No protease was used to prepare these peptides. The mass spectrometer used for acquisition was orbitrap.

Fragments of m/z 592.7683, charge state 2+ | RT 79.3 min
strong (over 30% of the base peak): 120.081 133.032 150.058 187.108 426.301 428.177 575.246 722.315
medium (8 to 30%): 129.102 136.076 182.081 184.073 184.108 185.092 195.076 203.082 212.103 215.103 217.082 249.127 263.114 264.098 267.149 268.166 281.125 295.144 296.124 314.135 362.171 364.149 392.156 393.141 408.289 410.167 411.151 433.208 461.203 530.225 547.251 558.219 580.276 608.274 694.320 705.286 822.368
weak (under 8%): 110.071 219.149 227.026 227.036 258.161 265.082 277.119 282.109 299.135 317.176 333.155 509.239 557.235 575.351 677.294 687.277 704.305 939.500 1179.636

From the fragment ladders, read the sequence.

The neutral mass calculated from the precursor m/z 592.7683 and charge 2+ is 1183.522 Da.

Beginning at water plus a proton (19.018), read the y ions from the C-terminus:
y1 150.058: +131.040 = M
y2 249.127: +99.069 = V
y3 364.149: +115.022 = D
Step from the last y ion to MH+: 820.38 = a gap, left open

Here is the b series, read from the N-terminus and starting from a proton (1.007):
b2 212.103: +211.096 = a gap (could be N + P, in either order)
b3 299.135: +87.032 = S
b4 428.177: +129.042 = E
b5 575.246: +147.069 = F
b6 722.315: +147.069 = F

b 722.315 plus y 364.149 differs from the neutral mass plus two protons by 99.07 = V

Together the steps give {211.096}SEFFVDVM, with each open stretch written as its mass.

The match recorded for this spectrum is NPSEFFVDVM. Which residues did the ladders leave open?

- NP: calculated 211.096, observed 211.096
Calculated mass 1183.522 Da; observed 1183.522 Da.

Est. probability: 99%
Peak identities: 120.081 is immonium F, 150.058 is y1, 184.108 is a2, 185.092 is internal PS, 187.108 is internal VD-CO, 195.076 is b2-NH3, 212.103 is b2, 215.103 is internal VD, 217.082 is internal SE, 249.127 is y2, 267.149 is internal FF-CO, 277.119 is internal EF, 281.125 is b3-H2O, 282.109 is b3-NH3, 295.144 is internal FF, 296.124 is internal PSE-H2O, 299.135 is b3, 314.135 is internal PSE, 362.171 is internal FVD, 364.149 is y3, 410.167 is b4-H2O, 411.151 is b4-NH3, 428.177 is b4, 461.203 is internal PSEF, 509.239 is internal FFVD, 547.251 is a5, 557.235 is b5-H2O, 558.219 is b5-NH3, 575.246 is b5, 608.274 is internal PSEFF, 694.320 is a6, 704.305 is b6-H2O, 705.286 is b6-NH3, 722.315 is b6